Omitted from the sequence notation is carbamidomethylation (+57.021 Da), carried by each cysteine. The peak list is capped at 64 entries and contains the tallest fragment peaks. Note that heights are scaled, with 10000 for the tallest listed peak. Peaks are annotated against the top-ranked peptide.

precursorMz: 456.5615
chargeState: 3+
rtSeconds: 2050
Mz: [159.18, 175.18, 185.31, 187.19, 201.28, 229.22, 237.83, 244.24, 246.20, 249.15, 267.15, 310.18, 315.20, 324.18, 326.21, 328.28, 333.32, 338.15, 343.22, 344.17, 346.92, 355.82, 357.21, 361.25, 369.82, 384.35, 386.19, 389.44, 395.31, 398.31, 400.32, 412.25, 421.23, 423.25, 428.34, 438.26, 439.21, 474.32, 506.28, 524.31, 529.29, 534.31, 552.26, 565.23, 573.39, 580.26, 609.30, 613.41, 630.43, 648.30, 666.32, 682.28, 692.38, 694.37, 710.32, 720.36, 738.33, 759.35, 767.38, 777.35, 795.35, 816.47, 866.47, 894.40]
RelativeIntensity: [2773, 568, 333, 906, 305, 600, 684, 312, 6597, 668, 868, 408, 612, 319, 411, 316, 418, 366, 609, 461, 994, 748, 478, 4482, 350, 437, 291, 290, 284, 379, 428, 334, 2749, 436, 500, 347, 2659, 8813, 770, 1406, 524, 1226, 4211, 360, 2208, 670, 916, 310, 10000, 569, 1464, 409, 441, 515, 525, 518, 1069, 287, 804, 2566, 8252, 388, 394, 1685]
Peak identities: 175.18 y_1 +R | 246.20 y_2 +A | 361.25 y_3 +D | 474.32 y_4 +L | 573.39 y_5 +V | 630.43 y_6 +G | 816.47 y_7 +W | 267.15 b_2 +EH | 324.18 b_3 +G | 439.21 b_4 +D | 552.26 b_5 +L | 738.33 b_6 +W | 369.82 b_6++ | 795.35 b_7 +G | 398.31 b_7++ | 894.40 b_8 +V | 229.22 y_2-NH3 | 343.22 y_3-H2O | 249.15 b_2-H2O | 421.23 b_4-H2O | 534.31 b_5-H2O | 720.36 b_6-H2O | 777.35 b_7-H2O | 524.31 a_5 | 767.38 a_7 | 159.18 immonium W
Best candidate: EHGDLWGVLDAR, 99%
Backbone bonds with an ion: 10 of 11
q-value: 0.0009
Neutral mass: 1366.663 Da
Residues whose order the peaks leave open: E1-H2

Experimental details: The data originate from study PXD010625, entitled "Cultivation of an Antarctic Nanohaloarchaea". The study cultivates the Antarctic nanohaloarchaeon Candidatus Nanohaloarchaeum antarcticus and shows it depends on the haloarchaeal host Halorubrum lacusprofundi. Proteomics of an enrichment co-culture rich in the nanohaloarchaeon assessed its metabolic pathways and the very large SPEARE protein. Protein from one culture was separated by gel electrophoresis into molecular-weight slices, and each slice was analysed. Sample details: run type: fraction series; organism: Candidatus Nanohaloarchaeum antarcticus with Halorubrum lacusprofundi (enrichment co-culture); material: cells (whole cell protein extract); extract: SDS-PAGE gel slice, in-gel trypsin digest; fraction: gel slice below 52 kDa. The protein sample was treated with trypsin for digestion. Data were collected on Orbitrap Fusion Lumos. Fragment masses are of low resolution, good to about 0.5 m/z.